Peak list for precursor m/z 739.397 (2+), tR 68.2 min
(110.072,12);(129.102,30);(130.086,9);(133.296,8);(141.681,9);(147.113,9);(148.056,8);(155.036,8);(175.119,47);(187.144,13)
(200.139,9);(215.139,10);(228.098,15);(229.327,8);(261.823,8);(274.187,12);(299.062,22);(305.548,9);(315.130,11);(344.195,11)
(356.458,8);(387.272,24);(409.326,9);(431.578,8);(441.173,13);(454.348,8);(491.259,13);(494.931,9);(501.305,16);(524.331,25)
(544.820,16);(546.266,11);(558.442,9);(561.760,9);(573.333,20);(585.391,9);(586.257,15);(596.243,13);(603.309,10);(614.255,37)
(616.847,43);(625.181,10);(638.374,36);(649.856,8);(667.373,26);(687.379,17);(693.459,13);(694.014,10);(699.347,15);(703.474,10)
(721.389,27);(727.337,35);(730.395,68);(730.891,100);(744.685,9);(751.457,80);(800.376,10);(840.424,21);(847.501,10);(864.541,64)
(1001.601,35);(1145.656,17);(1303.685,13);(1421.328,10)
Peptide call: GSTSGSHIINHLVR
Conf.: confident, 99%
Alternative assignments: none found
Modifications: none | Molecular formula: C62H104N22O20 | Share of listed intensity explained: 67% | Bonds covered: 12 of 13 | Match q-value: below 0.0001 | Protein: Regulator of nonsense transcripts 1 homolog (Upf1, Q9VYS3) | Species: Drosophila melanogaster | Order not shown by the fragments: G1-S2
Fragment matches:
H immonium 110.07
y1 175.12
b3-H2O 228.10
y2 274.19
b4-H2O 315.13
y3 387.27
y8^2 501.31
y4 524.33
y9^2 544.82
b11^2 546.27
y10^2 573.33
a7 586.26
b7-H2O 596.24
b7 614.26
y11^2 616.85
y5 638.37
y12^2 667.37
a8 699.35
b8 727.34
p-H2O^2 730.40
p-NH3^2 730.89
y6 751.46
b9 840.42
y7 864.54
y8 1001.60
y10 1145.66
b13 1303.69

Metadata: Source organism: Drosophila melanogaster. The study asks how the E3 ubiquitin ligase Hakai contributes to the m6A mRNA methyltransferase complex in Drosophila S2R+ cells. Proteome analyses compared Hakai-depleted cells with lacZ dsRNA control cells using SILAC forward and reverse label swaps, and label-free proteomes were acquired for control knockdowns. Conditions of this sample: strain: S2R+; material: cells; genotype: control knockdown (lacZ dsRNA). Digestion was done with trypsin. Spectra were recorded on Q Exactive Plus using HCD fragmentation.